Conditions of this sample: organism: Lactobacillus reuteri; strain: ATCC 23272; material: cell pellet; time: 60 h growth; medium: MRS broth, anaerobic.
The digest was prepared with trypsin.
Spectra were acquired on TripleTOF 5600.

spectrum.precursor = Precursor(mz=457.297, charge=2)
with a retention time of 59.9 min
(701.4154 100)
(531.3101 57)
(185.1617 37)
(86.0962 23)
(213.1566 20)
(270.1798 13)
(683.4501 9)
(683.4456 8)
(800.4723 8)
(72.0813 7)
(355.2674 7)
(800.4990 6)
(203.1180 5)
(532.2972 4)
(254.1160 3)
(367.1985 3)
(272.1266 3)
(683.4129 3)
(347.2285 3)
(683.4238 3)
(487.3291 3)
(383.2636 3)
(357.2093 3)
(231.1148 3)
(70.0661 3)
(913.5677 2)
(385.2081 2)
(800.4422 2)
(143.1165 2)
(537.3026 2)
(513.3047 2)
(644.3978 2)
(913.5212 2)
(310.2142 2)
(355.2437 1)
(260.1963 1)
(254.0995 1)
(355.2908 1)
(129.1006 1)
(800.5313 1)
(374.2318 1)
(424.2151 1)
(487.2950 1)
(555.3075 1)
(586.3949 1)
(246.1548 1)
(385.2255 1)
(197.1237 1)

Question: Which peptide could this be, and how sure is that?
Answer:
  LVGIPSSIK, confident

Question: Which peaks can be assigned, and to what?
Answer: 701.4154 (y7), 531.3101 (y5), 185.1617 (a2), 86.0962 (immonium L/I), 213.1566 (b2), 270.1798 (b3), 72.0813 (immonium V), 355.2674 (a4), 254.1160 (int(PSS-H2O)), 272.1266 (int(PSS)), 683.4129 (y7-H2O), 347.2285 (y3), 383.2636 (b4), 70.0661 (immonium P), 913.5677 (parent), 385.2081 (int(IPSS)), 513.3047 (y5-H2O), 644.3978 (y6), 260.1963 (y2), 129.1006 (y1-H2O)